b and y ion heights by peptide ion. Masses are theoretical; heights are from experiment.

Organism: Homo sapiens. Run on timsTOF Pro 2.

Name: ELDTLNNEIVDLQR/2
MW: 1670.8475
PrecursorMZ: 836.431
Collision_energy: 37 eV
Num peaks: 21
243.134 32 b2
303.178 30 y2
358.161 20 b3
416.262 47 y3
459.209 82 b4
531.289 81 y4
572.293 69 b5
630.357 100 y5
686.336 32 b6
743.441 66 y6
800.378 23 b7
872.484 18 y7
929.421 22 b8
986.527 5 y8
1042.505 18 b9
1100.569 32 y9
1141.573 23 b10
1213.654 23 y10
1256.600 17 b11
1314.701 12 y11
1429.728 22 y12

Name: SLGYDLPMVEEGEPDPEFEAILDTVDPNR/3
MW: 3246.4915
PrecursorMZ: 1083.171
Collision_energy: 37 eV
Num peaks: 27
258.145 51 b3
386.215 47 y3
421.208 98 b4
501.242 96 y4
521.780 59 y9^2
557.299 99 y10^2
600.310 27 y5
649.319 100 b6
701.358 27 y6
808.402 67 y14^2
816.385 97 y7
877.412 46 b8
914.442 59 y16^2
929.469 74 y8
976.481 38 b9
1007.474 74 y18^2
1042.553 30 y9
1071.995 71 y19^2
1105.523 33 b10
1113.590 40 y10
1136.516 11 y20^2
1186.050 44 y21^2
1234.566 54 b11
1242.632 23 y11
1300.097 62 y23^2
1356.639 70 y24^2
1632.710 27 b15

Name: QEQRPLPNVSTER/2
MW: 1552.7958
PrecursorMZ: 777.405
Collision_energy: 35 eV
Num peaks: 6
304.162 100 y2
705.353 98 y6
752.405 51 b6
802.405 68 y7
1012.542 30 y9
1379.691 68 b12

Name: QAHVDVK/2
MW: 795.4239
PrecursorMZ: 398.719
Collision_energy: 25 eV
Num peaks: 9
246.181 89 y2
337.162 66 b3
361.208 70 y3
436.230 100 b4
460.277 30 y4
551.257 55 b5
597.336 66 y5
650.326 44 b6
668.373 33 y6